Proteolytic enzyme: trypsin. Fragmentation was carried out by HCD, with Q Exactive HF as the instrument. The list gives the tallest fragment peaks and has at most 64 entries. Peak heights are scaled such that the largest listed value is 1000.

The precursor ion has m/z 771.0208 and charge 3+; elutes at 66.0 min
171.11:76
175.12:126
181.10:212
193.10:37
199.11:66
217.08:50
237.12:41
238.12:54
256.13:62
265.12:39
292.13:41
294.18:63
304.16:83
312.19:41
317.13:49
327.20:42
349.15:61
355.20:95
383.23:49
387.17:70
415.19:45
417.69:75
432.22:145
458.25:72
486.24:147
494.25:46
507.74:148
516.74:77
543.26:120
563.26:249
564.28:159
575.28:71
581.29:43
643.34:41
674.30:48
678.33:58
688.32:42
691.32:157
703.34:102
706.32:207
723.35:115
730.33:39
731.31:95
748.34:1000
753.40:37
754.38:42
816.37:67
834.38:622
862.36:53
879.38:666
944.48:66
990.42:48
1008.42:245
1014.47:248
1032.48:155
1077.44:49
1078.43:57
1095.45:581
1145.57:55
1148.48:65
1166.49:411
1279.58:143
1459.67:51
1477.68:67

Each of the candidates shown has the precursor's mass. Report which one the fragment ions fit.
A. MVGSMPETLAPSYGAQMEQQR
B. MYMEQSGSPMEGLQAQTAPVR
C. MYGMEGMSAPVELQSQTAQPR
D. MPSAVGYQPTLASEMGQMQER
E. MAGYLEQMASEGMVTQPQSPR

MPSAVGYQPTLASEMGQMQER, candidate D.

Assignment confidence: near certain, 99%
Marked peaks: y1 at 175.12, y2 at 304.16, y3 at 432.22, y4 at 563.26, y5 at 691.32, y6 at 748.34, y7 at 879.38, y8 at 1008.42, y9 at 1095.45, y10 at 1166.49, y11 at 1279.58, y13 at 1477.68, b4 at 387.17, b5 at 486.24, b6 at 543.26, b7 at 706.32, b8 at 834.38, b10 at 1032.48, b11 at 1145.57, y3-NH3 at 415.19, y5-NH3 at 674.30, y6-H2O at 730.33, y6-NH3 at 731.31, y7-NH3 at 862.36, y8-H2O at 990.42, y9-H2O at 1077.44, y9-NH3 at 1078.43, y10-H2O at 1148.48, y13-H2O at 1459.67, b7-H2O at 688.32, b8-H2O at 816.37, b10-H2O at 1014.47, a5 at 458.25, a7 at 678.33, int AV at 171.11, int PT-H2O at 181.10, int PT at 199.11, int SE at 217.08, int PSA-H2O at 238.12, int PSA at 256.13, int YQ at 292.13, int PTL-H2O at 294.18, int PTL at 312.19, int MGQ at 317.13, int GYQ at 349.15, int PSAV at 355.20, int PSAVGY at 575.28